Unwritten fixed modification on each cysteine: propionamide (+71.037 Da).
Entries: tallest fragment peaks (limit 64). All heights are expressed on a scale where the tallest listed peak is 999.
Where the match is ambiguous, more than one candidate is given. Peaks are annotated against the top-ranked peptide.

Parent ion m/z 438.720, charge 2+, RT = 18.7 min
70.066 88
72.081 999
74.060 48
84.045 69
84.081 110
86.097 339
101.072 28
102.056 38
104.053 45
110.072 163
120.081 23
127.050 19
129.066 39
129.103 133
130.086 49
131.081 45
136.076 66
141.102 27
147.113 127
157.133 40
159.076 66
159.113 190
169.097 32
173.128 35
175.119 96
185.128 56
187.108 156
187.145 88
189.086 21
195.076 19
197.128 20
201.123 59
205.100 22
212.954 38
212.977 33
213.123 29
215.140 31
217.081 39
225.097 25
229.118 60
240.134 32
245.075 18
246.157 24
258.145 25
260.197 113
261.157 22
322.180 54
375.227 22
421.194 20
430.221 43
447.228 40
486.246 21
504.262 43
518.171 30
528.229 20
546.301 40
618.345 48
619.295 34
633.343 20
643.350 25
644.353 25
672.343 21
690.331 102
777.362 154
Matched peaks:
- 147.113: y1 +K
- 260.197: y2 +L
- 375.227: y3 +D
- 504.262: y4 +E
- 619.295: y5 +D
- 690.331: y6 +A
- 777.362: y7 +S
- 187.108: b2 +VS
- 258.145: b3 +A
- 129.103: y1-H2O
- 130.086: y1-NH3
- 169.097: b2-H2O
- 240.134: b3-H2O
- 159.113: a2
- 131.081: int SA-CO
- 159.076: int SA
- 201.123: int DL-CO
- 217.081: int DE-CO
- 229.118: int DL
- 245.075: int DE
- 72.081: imm(V)
- 84.045: imm(E-H2O)
- 84.081: imm(K-NH3)
- 86.097: imm(L/I)
- 102.056: imm(E)
ID: VSADEDLK - almost certain, 99%
Modified residues: none | Formula: C36H61N9O16 | Bonds covered: 7 of 7 | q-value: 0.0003 | Protein match: Sorting nexin 6 (SNX6, A0AAA9TVM3) | Organism: Bos taurus | Residues whose order the peaks leave open: none

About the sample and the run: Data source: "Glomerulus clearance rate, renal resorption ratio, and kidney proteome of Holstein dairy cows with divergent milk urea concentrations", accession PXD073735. The sample was taken from Bos taurus. The sample: strain: German Holstein; material: kidney cortex and medulla; medium: total mixed ration, 15% crude protein. Proteins were proteolysed with trypsin. These spectra were measured on Q Exactive HF.